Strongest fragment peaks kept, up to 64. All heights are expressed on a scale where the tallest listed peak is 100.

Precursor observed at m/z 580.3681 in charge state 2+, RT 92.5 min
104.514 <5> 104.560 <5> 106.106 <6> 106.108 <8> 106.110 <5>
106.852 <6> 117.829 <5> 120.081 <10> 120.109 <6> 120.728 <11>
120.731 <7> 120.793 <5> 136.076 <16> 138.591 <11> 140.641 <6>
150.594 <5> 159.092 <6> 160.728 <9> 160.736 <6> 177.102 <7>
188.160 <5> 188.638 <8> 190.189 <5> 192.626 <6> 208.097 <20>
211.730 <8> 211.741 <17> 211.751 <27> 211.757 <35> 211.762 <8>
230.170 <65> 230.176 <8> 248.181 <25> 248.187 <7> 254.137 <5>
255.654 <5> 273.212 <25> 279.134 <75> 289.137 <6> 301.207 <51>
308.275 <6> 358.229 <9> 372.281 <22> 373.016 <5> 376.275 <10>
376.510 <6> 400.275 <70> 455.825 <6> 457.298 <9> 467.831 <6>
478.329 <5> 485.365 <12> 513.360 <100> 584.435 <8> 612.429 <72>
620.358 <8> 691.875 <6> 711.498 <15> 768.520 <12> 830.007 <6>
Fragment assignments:
* 279.13 = y2 +PY
* 301.21 = b1 +(+229.16)-A
* 400.28 = b2 +V
* 513.36 = b3 +L
* 612.43 = b4 +V
* 711.50 = b5 +V
* 768.52 = b6 +G
* 273.21 = a1
* 372.28 = a2
* 485.37 = a3
* 584.44 = a4
* 136.08 = imm(Y)
* 230.17 = intact tag
Peptide: (+229.16)-AVLVVGLPY
Posterior probability: 99%
Mods: a TMT 6/10/11-plex tag on the N-terminus
Formula: C54[13C]4H95N10[15N]O13
Calculated mass: 1158.7215 Da
Precursor error: +0.1 ppm
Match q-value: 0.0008
Neutral mass: 1158.722 Da
Stretches of unproven order: P8-Y9

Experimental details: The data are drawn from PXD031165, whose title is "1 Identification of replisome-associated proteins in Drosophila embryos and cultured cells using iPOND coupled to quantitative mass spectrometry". The material is from Drosophila melanogaster. Digestion: trypsin. The peptide ions were fragmented by HCD.